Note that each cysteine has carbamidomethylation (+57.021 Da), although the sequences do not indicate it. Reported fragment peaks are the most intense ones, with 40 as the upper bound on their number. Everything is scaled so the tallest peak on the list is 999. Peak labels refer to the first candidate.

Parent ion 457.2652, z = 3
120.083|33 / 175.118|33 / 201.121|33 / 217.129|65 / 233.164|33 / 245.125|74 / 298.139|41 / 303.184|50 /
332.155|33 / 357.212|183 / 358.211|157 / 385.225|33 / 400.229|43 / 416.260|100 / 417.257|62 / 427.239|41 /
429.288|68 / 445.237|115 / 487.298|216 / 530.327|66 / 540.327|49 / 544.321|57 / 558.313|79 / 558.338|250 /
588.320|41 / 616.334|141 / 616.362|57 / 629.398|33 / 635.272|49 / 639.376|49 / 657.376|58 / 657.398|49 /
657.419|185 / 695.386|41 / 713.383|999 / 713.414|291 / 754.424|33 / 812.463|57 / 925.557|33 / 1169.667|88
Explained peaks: 120.08 imm F | 175.12 y1 | 201.12 b2 | 298.14 internal-PEA | 358.21 y9^3 | 416.26 y3 | 427.24 b4-H2O | 445.24 b4 | 487.30 y4 | 540.33 b5-H2O | 558.34 b5 | 616.33 y5 | 629.40 a6 | 639.38 b6-H2O | 657.40 b6 | 695.39 y6-H2O | 713.38 y6 | 812.46 y7 | 925.56 y8 | 1169.67 y10
Top candidate: LSPFLVPEALQR (prob. 0.99)
Modified residues: none | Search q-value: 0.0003 | From protein: Xaa-Pro dipeptidase (D915_003212, A0A4E0RIJ6) | Protein positions: 447-458 | Taxon: Fasciola hepatica | Neutral mass: 1368.774 Da

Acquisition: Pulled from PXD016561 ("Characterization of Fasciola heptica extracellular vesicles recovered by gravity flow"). The sample is from Fasciola hepatica. Cleavage enzyme: trypsin.